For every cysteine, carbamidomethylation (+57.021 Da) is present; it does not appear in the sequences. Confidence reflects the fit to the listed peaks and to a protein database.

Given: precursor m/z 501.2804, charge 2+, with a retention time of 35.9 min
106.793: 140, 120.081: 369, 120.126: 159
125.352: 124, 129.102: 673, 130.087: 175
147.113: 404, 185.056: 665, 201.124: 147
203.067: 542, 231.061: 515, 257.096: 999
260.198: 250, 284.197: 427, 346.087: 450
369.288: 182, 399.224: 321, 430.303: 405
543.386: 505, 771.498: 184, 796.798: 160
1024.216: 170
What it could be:
1) DDDIIGIIK [very strong, 99%]
Mods: none
Monoisotopic mass: 1000.5441 Da
Bond coverage: 6 of 8
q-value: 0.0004
Order not fixed by the main ion series: G6-I7
What each peak is: 129.102 is y1-H2O; 130.087 is y1-NH3; 147.113 is y1; 203.067 is a2; 231.061 is b2; 260.198 is y2; 284.197 is int(IIG); 346.087 is b3; 399.224 is int(DIIG); 430.303 is y4; 543.386 is y5; 771.498 is y7

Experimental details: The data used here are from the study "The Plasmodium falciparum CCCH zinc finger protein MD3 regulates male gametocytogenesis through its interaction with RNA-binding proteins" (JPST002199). Recorded for this sample: organism: Plasmodium falciparum. The digest was prepared with trypsin. The fragments were produced by HCD.